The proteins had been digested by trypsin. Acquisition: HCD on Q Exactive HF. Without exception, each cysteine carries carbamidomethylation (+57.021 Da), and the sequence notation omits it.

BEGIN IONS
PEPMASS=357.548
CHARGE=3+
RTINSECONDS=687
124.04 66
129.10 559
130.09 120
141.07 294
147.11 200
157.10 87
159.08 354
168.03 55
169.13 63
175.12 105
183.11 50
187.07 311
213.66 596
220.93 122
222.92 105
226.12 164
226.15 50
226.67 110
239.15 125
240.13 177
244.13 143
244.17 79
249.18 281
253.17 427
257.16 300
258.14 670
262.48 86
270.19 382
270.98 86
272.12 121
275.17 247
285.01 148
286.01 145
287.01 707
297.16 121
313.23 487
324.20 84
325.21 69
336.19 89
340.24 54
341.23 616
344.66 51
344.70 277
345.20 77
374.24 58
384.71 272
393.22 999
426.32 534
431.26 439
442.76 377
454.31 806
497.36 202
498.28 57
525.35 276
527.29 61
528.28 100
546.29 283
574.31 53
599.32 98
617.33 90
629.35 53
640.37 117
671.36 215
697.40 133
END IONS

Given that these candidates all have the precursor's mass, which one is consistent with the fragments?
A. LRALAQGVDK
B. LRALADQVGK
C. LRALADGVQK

C = LRALADGVQK. The b and y ions that match come to 7 for A, 9 for B and 12 for C.

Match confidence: confident
Annotated peaks: y1-H2O at 129.10, y1-NH3 at 130.09, y1 at 147.11, b2-NH3 at 253.17, y2-H2O at 257.16, y2-NH3 at 258.14, b2 at 270.19, internal DGV at 272.12, y2 at 275.17, a3 at 313.23, b3-NH3 at 324.20, b3 at 341.23, y3 at 374.24, a4 at 426.32, y4 at 431.26, b4 at 454.31, a5 at 497.36, b5 at 525.35, y5-H2O at 528.28, y5 at 546.29, y6-H2O at 599.32, y6 at 617.33, b6 at 640.37, b7 at 697.40